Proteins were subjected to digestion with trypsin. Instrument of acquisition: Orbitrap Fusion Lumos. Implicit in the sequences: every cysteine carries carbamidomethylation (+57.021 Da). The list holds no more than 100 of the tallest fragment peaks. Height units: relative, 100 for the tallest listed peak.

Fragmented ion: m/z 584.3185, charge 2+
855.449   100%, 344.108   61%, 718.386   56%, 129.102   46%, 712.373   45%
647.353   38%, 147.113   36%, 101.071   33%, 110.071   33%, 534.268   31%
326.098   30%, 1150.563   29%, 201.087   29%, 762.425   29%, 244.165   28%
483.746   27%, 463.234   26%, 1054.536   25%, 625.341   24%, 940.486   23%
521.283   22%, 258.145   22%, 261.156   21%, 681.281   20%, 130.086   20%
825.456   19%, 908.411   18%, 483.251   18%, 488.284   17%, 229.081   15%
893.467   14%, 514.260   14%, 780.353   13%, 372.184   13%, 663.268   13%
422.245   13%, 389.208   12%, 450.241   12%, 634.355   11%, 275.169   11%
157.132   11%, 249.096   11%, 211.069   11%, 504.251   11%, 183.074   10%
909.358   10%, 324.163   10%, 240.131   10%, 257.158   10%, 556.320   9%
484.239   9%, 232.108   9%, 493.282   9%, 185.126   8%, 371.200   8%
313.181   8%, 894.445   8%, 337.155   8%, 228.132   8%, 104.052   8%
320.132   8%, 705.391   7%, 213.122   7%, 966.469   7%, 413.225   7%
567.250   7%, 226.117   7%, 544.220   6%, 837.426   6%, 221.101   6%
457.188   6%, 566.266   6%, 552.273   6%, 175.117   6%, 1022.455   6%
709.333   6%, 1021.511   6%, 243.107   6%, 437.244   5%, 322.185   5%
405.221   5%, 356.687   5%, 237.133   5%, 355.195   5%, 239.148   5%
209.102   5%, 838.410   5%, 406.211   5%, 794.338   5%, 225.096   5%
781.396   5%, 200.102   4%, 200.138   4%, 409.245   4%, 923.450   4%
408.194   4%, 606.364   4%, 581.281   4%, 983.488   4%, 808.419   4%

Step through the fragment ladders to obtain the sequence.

The precursor at m/z 584.3185, charge 2+, has a neutral mass of 1166.622 Da.

Reading from the C-terminal end, the y series starts at water plus a proton (19.018):
y1 147.113: +128.095 = K
y2 275.169: +128.056 = Q
y3 406.211: +131.042 = M
y4 463.234: +57.023 = G
y5 534.268: +71.034 = A
y6 647.353: +113.085 = L/I
y7 718.386: +71.033 = A
y8 855.449: +137.063 = H
y9 983.488: +128.039 = Q
y10 1054.536: +71.048 = A
How far from the last y ion to MH+? 113.09 = L/I

b ladder as read from the N-terminus, with a proton (1.007) as the base:
b2 185.126: +184.119 = perhaps A + L/I (order unknown)
b3 313.181: +128.055 = Q
b4 450.241: +137.060 = H
b5 521.283: +71.042 = A
b6 634.355: +113.072 = L/I
b7 705.391: +71.036 = A
b8 762.425: +57.034 = G
b9 893.467: +131.042 = M
b10 1021.511: +128.044 = Q
Step from the last b ion to MH+ less water: 128.11 = K

Peptide: LAQHALAGMQK | calculated mass: 1166.623 Da. The ladders do not distinguish L from I.

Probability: 0.99
Fragment annotation:
  147.113 y1
  275.169 y2
  406.211 y3
  463.234 y4
  534.268 y5
  647.353 y6
  718.386 y7
  855.449 y8
  983.488 y9
  1054.536 y10
  185.126 b2
  313.181 b3
  450.241 b4
  521.283 b5
  634.355 b6
  705.391 b7
  762.425 b8
  893.467 b9
  1021.511 b10
  129.102 y1-H2O
  130.086 y1-NH3
  257.158 y2-H2O
  258.145 y2-NH3
  838.410 y8-NH3
  966.469 y9-NH3
  483.746 y9-NH3^2
  504.251 b5-NH3
  157.132 a2
  422.245 a4
  493.282 a5
  606.364 a6
  322.185 internal HAL
  408.194 internal AQHA
  101.071 Q immonium
  104.052 M immonium
  110.071 H immonium